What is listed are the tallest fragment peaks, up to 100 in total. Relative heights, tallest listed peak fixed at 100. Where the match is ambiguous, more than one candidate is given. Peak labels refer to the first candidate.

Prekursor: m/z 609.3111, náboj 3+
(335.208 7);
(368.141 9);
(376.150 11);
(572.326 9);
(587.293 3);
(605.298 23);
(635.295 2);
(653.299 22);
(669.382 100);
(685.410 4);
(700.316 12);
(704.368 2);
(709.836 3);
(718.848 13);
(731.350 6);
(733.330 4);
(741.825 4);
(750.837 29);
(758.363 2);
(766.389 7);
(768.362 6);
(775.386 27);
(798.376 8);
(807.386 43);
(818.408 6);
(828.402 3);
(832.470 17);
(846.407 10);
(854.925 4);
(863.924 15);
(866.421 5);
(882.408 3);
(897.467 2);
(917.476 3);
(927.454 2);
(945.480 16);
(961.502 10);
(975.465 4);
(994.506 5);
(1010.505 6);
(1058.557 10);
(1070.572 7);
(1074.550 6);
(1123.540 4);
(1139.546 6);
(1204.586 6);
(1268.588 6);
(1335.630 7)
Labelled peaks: 376.150 [PYD internal] | 605.298 [y5-CH4SO] | 700.316 [y11 2+] | 704.368 [y6-CH4SO] | 718.848 [y12-CH4SO 2+] | 750.837 [y12 2+] | 768.362 [y6] | 775.386 [y13-CH4SO 2+] | 798.376 [y13-H2O 2+] | 807.386 [y13 2+] | 818.408 [y7-CH4SO] | 854.925 [y14-H2O 2+] | 863.924 [y14 2+] | 882.408 [y7] | 1010.505 [y8] | 1058.557 [b9] | 1139.546 [y9] | 1204.586 [y10-CH4SO] | 1268.588 [y10] | 1335.630 [y11-CH4SO]
Candidate sequences:
  VLLTMEEKNVPYDM[Oxidation]K (0.70)
  VLLTM[Oxidation]EEKNVPYDMK (0.25)
Too few site-determining ions to place the modification firmly.

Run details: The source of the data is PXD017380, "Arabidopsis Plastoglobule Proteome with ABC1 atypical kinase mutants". The origin of the sample is Arabidopsis thaliana. Sample details: strain: Col-0; time: 2.5 weeks growth; medium: soil, 16 hour photoperiod. The protease here was trypsin. The data come from Q Exactive.